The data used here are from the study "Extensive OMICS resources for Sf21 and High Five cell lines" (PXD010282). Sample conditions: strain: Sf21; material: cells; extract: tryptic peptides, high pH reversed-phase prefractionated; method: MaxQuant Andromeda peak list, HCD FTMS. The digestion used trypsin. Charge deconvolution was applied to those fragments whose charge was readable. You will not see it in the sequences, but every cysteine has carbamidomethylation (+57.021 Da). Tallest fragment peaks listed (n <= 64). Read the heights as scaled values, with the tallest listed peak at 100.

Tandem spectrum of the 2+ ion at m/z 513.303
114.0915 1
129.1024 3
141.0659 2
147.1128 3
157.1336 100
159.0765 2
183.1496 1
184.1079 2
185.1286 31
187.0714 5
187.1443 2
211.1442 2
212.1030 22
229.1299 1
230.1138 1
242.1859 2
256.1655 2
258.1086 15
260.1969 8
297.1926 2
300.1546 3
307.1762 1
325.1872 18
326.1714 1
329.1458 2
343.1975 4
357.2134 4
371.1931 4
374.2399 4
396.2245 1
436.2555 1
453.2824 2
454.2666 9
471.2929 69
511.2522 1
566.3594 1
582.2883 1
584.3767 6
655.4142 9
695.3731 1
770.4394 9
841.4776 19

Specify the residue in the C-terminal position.
It is lysine (K).

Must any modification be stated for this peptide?
The answer is no.

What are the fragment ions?
147.11	y1 +K
260.20	y2 +L
374.24	y3 +N
471.29	y4 +P
584.38	y5 +L
655.41	y6 +A
770.44	y7 +D
841.48	y8 +A
185.13	b2 +AI
256.17	b3 +A
371.19	b4 +D
129.10	y1-H2O
242.19	y2-H2O
357.21	y3-NH3
453.28	y4-H2O
454.27	y4-NH3
157.13	a2
343.20	a4
159.08	internal AD-CO
183.15	internal LP-CO
184.11	internal PN-CO
187.07	internal AD
211.14	internal LP
212.10	internal PN
258.11	internal ADA
300.15	internal IAD
325.19	internal LPN
396.22	internal ALPN

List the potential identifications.
#1 AIADALPNLK (99%)

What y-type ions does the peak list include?
y1, y2, y3, y4, y5, y6, y7 and y8.